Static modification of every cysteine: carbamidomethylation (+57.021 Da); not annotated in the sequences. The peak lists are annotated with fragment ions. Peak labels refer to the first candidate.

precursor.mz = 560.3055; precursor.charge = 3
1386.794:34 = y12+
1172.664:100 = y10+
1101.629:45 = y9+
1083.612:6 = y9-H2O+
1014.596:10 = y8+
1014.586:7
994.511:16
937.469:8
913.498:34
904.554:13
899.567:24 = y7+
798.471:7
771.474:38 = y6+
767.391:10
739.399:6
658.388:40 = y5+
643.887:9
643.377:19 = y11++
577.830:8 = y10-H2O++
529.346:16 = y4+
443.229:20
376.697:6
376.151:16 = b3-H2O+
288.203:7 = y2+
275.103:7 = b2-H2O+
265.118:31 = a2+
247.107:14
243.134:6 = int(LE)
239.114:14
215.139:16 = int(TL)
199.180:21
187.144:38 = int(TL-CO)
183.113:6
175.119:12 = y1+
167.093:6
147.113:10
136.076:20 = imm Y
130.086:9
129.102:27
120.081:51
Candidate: EYTLASDKLEQLLR (prob. 0.99)
Mods: none | Monoisotopic mass: 1677.8938 Da | Error: +0.5 ppm | Cleavages seen: 11 of 13 | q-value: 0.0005 | Organism: Flavobacterium johnsoniae | Measured neutral mass: 1677.895 Da | Residues whose order the peaks leave open: E1-Y2, Q11-L12

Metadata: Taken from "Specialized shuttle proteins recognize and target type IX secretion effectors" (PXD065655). Biological source: Flavobacterium johnsoniae. Digestion was done with trypsin. Which instrument? Q Exactive Plus. Multiply charged fragments may be listed at their singly charged m/z, since the data were charge-deconvoluted.